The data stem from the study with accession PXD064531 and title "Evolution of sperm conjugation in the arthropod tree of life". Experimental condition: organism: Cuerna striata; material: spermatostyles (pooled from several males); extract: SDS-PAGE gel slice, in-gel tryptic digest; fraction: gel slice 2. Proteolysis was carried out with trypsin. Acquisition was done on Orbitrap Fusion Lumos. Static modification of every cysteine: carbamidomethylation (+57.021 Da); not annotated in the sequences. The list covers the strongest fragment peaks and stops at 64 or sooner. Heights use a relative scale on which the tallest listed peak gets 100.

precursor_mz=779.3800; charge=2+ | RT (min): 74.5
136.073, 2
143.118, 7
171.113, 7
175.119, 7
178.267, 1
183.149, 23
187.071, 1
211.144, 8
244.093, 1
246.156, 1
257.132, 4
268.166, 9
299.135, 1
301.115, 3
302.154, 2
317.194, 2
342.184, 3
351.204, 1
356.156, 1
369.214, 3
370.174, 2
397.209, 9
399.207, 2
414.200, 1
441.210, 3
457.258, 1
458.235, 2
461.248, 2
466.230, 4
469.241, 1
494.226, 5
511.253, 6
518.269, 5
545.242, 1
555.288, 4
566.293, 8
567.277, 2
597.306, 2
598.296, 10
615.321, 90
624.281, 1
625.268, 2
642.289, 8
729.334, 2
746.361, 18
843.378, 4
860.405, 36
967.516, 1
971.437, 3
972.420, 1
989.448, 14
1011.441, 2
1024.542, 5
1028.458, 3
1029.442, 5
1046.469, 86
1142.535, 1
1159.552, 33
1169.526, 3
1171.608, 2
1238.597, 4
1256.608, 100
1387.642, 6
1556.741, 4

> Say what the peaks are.
y1 (175.119) | y2 (246.156) | y3 (317.194) | y5 (461.248) | y6 (518.269) | y7 (615.321) | y8 (746.361) | y9 (860.405) | y10 (989.448) | y11 (1046.469) | y12 (1159.552) | y13 (1256.608) | y14 (1387.642) | b2 (171.113) | b3 (302.154) | b4 (399.207) | y7-H2O (597.306) | y7-NH3 (598.296) | y8-NH3 (729.334) | y9-NH3 (843.378) | y10-H2O (971.437) | y10-NH3 (972.420) | y11-H2O (1028.458) | y11-NH3 (1029.442) | y12-NH3 (1142.535) | y13-H2O (1238.597) | a2 (143.118) | int(PL-CO) (183.149) | int(GE) (187.071) | int(PL) (211.144) | int(EN) (244.093) | int(PLG) (268.166) | int(PGGS) (299.135) | int(GEN) (301.115) | int(LMP) (342.184) | int(PGGSA) (370.174) | int(PLGE) (397.209) | int(LGEN) (414.200) | int(PGGSAA) (441.210) | int(PLGEN) (511.253) | int(PLGENM) (642.289)

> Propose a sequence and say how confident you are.
#1 GLMPLGENMPGGSAAR (prob. 99%)

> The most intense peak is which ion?
Peak m/z 1256.608 -> y13: the last 13 residues (PLGENMPGGSAAR), charge 1+.

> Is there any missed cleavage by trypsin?
Zero.

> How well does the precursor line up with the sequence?
A theoretical m/z of 779.3792 puts the error at +1.0 ppm.